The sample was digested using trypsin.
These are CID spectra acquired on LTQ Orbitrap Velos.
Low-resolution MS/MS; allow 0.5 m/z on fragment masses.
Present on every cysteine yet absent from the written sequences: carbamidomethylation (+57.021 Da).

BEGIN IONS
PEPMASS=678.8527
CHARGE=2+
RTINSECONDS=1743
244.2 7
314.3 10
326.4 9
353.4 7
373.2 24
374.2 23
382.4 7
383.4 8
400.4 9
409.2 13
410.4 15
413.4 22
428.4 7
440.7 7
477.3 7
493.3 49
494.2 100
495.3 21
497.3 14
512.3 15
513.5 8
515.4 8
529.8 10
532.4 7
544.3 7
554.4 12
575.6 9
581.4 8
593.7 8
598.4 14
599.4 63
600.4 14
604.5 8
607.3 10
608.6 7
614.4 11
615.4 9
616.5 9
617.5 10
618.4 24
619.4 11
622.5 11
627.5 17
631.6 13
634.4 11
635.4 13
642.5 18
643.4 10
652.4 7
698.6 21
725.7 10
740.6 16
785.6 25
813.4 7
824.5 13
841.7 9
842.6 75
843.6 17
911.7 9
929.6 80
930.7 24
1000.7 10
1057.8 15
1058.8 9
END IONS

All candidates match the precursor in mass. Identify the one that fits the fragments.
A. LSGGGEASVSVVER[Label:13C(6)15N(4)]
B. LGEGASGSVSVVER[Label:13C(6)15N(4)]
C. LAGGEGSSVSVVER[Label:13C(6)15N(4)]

Pick B, LGEGASGSVSVVER[Label:13C(6)15N(4)]. Match counts for b and y ions: 9 for A, 14 for B and 11 for C.

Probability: 99%
Explained peaks: 314.3 is y2; 400.4 is a5; 410.4 is b5-H2O; 413.4 is y3; 428.4 is b5; 497.3 is b6-H2O; 512.3 is y4; 515.4 is b6; 544.3 is a7; 554.4 is b7-H2O; 581.4 is y5-H2O; 599.4 is y5; 600.4 is y5 13C; 622.5 is y13 2+; 698.6 is y6; 740.6 is b9-H2O; 785.6 is y7; 842.6 is y8; 843.6 is y8 13C; 911.7 is y9-H2O; 929.6 is y9; 930.7 is y9 13C; 1000.7 is y10; 1057.8 is y11; 1058.8 is y11 13C